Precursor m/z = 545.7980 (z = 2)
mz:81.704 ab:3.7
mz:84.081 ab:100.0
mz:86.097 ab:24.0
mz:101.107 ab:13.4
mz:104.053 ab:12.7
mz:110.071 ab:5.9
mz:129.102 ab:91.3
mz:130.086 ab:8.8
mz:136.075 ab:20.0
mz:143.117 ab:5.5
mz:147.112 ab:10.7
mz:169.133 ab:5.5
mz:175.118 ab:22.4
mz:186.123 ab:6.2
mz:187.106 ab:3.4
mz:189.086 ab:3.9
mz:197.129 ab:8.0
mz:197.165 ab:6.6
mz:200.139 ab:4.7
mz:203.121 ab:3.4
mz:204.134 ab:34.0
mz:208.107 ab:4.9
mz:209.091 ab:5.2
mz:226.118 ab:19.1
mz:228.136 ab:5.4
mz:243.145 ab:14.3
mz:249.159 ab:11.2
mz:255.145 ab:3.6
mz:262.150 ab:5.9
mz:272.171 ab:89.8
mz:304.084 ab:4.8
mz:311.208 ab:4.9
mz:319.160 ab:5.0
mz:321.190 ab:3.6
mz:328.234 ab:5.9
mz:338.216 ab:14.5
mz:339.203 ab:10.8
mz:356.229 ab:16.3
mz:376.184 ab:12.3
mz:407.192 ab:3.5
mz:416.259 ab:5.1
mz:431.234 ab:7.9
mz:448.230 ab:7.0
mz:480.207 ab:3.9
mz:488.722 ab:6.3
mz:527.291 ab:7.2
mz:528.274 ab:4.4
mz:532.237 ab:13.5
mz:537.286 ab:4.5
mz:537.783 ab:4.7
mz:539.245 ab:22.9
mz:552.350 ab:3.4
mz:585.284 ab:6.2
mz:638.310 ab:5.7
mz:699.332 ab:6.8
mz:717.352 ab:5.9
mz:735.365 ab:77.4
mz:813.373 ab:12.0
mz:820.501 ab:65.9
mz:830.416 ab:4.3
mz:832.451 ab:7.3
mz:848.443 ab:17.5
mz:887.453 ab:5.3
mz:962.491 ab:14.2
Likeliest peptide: KNLPVYGDGK
Conf.: 0.99
Could also be: none
Modifications: none; Precursor mass error: -0.4 ppm; Cleavages seen: 9 of 9; Precursor neutral mass: 1089.581 Da; Residues whose order the peaks leave open: none
Assigned peaks: {"84.081": "imm(K-NH3)", "129.102": "y1-H2O", "735.365": "y7", "204.134": "y2", "86.097": "imm(L/I)", "539.245": "y5", "136.075": "imm(Y)", "226.118": "b2-NH3", "848.443": "y8", "356.229": "b3", "338.216": "b3-H2O", "243.145": "b2", "962.491": "y9", "532.237": "int(PVYGD)", "101.107": "a1", "376.184": "y4", "339.203": "b3-NH3", "147.112": "y1", "130.086": "y1-NH3", "186.123": "y2-H2O", "328.234": "a3", "717.352": "y7-H2O", "638.310": "y6", "887.453": "b8", "319.160": "y3", "537.783": "prec-NH3^2+i", "537.286": "prec-NH3^2", "552.350": "b5", "187.106": "y2-NH3"}

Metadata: The sample is from Maribacter sp. MAR_2009_72. The sample: strain: MAR_2009_72 (DSM 29384); material: cells; medium: HaHa_100V with 0.3 g/L casamino acids; treatment: galactose; dose: 2 g/L; time: harvest at OD600 0.25. Cleavage enzyme: trypsin. The mass spectrometer used was Q Exactive HF, with HCD as the fragmentation method.